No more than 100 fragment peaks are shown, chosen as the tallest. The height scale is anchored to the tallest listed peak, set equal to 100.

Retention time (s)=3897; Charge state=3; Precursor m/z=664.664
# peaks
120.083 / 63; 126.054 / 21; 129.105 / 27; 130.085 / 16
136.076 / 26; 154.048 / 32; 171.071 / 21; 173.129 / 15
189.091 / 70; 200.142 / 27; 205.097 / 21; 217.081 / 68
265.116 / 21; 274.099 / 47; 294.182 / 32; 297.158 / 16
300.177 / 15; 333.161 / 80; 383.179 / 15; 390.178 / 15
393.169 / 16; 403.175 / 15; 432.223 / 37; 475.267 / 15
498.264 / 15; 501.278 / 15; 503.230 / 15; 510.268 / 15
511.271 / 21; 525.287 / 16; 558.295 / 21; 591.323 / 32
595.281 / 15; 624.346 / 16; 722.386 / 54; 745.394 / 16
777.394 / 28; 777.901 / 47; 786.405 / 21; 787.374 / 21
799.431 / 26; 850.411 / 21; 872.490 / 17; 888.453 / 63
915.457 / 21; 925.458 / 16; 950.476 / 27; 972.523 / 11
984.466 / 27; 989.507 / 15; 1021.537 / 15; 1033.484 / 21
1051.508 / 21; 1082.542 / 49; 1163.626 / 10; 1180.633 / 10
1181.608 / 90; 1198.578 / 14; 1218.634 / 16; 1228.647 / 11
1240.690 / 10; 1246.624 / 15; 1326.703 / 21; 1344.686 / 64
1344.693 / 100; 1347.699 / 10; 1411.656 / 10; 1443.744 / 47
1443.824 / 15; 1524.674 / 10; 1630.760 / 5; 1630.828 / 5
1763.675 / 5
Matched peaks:
- y11, 1181.61
- y11^2, 591.32
- y12, 1344.69
- y13, 1443.74
- y13^2, 722.39
- y15^2, 786.41
- y16^3, 558.30
- b2, 205.10
- y1-NH3, 130.09
- y11-H2O, 1163.63
- y12-H2O, 1326.70
- y15-H2O^2, 777.39
- y15-NH3^2, 777.90
- imm(F), 120.08
- imm(Y), 136.08
Candidates, best first:
#1 GFDTGAVYGNDTHLGQVLK: 90%
Mods: none; Chemical formula: C88H134N24O29; Calculated monoisotopic mass: 1990.9749 Da; Explained intensity: 31%; From protein: NADP-dependent oxidoreductase domain-containing protein (A0A8C2Q4F7); Position in protein: 44-62; Taxon: Cyprinus carpio

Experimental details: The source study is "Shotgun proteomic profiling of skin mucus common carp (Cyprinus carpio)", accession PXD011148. The sample was obtained from Cyprinus carpio. Conditions of this sample: material: skin mucus; treatment: Ichthyophthirius multifiliis exposure by cohabitation; time: 1 day post-exposure; group: exposed 1 day. Cleaved with trypsin. The experiment used TripleTOF 5600 as its mass spectrometer.